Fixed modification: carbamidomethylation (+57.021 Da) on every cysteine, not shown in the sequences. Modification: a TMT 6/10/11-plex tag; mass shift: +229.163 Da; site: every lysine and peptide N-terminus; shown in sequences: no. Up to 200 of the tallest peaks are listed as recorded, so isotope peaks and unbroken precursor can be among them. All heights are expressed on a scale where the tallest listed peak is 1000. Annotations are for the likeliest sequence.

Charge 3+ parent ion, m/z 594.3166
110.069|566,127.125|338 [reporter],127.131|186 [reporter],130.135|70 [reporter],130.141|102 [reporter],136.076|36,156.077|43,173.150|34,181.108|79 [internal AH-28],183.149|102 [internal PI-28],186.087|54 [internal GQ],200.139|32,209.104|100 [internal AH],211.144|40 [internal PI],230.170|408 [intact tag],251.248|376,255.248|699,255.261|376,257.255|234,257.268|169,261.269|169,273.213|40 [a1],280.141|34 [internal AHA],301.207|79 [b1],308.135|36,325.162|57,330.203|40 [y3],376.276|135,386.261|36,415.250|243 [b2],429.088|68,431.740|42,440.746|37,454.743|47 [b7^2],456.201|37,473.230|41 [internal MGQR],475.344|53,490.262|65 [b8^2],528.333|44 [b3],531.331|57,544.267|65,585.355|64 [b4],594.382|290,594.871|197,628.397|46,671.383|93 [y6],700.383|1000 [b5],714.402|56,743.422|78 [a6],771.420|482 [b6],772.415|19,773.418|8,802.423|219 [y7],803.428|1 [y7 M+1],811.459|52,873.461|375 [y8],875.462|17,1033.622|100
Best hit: ANIGDAHAMGQRPIT, very high, 99%
PTMs: only the fixed ones
Precursor error: +1.5 ppm
Explained intensity: 52%
Cleavages seen: 10 of 14
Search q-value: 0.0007
Protein match: alanine transaminase (A0A3Q2CKY3)
Residues: 569-583
Organism: Cyprinodon variegatus

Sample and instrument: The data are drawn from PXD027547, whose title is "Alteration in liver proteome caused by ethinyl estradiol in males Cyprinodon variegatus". Source species: Cyprinodon variegatus. Experimental condition: run type: fraction series; material: liver; sex: male; TMT mix: 5 ethinyl estradiol 100 ng/L pools and 5 solvent control (DMSO) pools; time: 7 days exposure. Digest: trypsin. Instrument: LTQ Orbitrap Elite.